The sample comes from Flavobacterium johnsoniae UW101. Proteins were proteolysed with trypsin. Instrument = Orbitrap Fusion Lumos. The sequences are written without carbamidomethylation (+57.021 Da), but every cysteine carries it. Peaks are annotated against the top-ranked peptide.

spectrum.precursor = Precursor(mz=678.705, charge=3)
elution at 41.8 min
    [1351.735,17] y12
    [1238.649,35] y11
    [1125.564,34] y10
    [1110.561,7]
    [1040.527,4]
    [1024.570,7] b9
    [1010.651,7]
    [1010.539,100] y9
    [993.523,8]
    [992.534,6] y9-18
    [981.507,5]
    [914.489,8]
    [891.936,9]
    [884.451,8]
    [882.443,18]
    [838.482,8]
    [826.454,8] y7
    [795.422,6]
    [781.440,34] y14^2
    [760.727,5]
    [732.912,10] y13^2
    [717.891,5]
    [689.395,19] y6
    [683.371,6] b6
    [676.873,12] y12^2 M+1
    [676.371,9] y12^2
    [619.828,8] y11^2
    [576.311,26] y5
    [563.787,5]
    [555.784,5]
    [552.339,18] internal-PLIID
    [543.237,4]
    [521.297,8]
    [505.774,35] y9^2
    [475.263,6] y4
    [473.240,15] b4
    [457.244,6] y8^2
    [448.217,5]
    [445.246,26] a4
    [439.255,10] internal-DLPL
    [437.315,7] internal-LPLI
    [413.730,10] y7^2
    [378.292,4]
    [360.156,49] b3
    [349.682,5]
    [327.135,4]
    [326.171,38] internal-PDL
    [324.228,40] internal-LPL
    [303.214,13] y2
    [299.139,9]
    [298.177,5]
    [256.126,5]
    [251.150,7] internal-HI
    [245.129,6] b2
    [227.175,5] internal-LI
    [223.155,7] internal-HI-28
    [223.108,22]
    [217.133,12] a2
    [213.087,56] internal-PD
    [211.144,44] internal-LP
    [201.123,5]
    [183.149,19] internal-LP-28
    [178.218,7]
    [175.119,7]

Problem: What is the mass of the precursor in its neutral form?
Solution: The expression (m/z − 1.00728) × 3 evaluates to 2033.093 Da.

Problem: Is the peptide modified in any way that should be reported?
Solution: None to report.

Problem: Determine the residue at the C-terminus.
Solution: K (lysine).

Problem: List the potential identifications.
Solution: FPDLPLIIDPSHITGDRK (prob. 99%)

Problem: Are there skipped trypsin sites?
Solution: 1, namely after R17.

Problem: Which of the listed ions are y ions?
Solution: y2, y4, y5, y6, y7, y8, y9, y10, y11, y12, y13 and y14.